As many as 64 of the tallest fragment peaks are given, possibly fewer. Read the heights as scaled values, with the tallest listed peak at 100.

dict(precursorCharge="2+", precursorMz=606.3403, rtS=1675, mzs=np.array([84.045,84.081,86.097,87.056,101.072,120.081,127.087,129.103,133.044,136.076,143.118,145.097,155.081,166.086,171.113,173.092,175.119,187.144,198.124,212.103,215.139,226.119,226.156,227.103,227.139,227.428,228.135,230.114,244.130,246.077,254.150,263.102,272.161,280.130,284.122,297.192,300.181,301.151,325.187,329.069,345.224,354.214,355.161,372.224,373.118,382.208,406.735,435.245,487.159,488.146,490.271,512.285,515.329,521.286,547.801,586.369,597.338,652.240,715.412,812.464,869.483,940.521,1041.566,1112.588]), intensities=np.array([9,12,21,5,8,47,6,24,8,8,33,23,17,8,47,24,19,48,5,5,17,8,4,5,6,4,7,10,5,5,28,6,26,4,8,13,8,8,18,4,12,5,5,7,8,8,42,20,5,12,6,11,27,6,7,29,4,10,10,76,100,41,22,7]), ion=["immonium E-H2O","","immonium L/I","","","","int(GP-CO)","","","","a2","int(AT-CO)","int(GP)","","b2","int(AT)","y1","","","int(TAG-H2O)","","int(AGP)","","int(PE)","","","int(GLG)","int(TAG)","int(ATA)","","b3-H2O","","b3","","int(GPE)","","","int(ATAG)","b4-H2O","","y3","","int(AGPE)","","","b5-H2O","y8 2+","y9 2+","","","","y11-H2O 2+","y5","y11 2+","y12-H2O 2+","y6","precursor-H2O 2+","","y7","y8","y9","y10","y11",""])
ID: VATAGPEAGLGLR, 99%
PTMs: none | Precursor mass error: -0.8 ppm | Share of listed intensity explained: 71% | Bonds covered: 9 of 12 | Source protein: Outer membrane protein beta-barrel domain-containing protein (MXAN_1413, Q1DCF3) | Protein's organism: Myxococcus xanthus | Observed mass: 1210.666 Da

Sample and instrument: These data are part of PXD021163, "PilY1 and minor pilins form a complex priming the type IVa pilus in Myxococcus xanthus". The sample was taken from Myxococcus xanthus DK 1622. Protein digestion was performed with trypsin. Acquisition was done on Q Exactive.